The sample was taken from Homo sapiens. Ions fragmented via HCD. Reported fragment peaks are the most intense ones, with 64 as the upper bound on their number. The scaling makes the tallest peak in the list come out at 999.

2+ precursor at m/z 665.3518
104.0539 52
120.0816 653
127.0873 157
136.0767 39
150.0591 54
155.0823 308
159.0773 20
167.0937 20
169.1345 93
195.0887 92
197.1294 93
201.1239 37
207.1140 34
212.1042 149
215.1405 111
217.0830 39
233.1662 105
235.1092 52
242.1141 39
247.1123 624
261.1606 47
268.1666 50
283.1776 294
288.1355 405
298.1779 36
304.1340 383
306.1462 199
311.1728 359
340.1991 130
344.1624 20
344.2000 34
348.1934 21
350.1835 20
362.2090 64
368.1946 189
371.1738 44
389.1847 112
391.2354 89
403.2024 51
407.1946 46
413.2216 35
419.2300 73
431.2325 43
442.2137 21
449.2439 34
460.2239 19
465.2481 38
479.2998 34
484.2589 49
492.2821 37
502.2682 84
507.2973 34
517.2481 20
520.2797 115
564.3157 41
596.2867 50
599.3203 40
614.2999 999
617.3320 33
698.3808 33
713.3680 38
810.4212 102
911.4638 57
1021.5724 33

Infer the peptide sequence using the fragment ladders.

The precursor appears at m/z 665.3518 with charge 2+; its neutral mass is 1328.689 Da.

y series, reading in from the C-terminus, initial value water plus a proton (19.018):
y1 150.0591: +131.0413 = M
y2 247.1123: +97.0532 = P
y3 304.1340: +57.0217 = G
y4 403.2024: +99.0684 = V
y5 460.2239: +57.0215 = G
y6 517.2481: +57.0242 = G
y7 614.2999: +97.0518 = P
y8 713.3680: +99.0681 = V
y9 810.4212: +97.0532 = P
y10 911.4638: +101.0426 = T
Mass difference, last y ion to MH+: 418.23 = unidentified residues

Starting from a proton (1.007), the b series reads from the N-terminus:
b2 159.0773: +158.0700 = tentatively A + S, or G + T, order unknown
b3 306.1462: +147.0689 = F
b4 419.2300: +113.0838 = L/I
b5 520.2797: +101.0497 = T
b6 617.3320: +97.0523 = P

That gives <gap 158.0700>FLTPVPGGVGPM; these steps do not settle the rest. Read L as L or I.

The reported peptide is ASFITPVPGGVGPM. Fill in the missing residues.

The gap of 158.0700 is AS, calculated 158.069.
Its calculated mass is 1328.680 Da, and the precursor gives 1328.689.

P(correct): 99%
Assignments: 104.0539 imm(M), 120.0816 imm(F), 127.0873 int(PG-CO), 150.0591 y1, 155.0823 int(PG), 159.0773 b2, 169.1345 int(PV-CO), 197.1294 int(PV), 207.1140 int(SF-CO), 212.1042 int(PGG), 215.1405 int(IT), 233.1662 int(FI-CO), 235.1092 int(SF), 247.1123 y2, 261.1606 int(FI), 288.1355 b3-H2O, 298.1779 int(TPV), 304.1340 y3, 306.1462 b3, 311.1728 int(VPGG), 344.2000 int(FIT-H2O), 348.1934 int(SFI), 362.2090 int(FIT), 368.1946 int(PGGVG), 391.2354 a4, 403.2024 y4, 419.2300 b4, 449.2439 int(SFIT), 460.2239 y5, 465.2481 int(PGGVGP), 492.2821 a5, 502.2682 b5-H2O, 507.2973 int(PVPGGV), 517.2481 y6, 520.2797 b5, 599.3203 b6-H2O, 614.2999 y7, 617.3320 b6, 713.3680 y8, 810.4212 y9, 911.4638 y10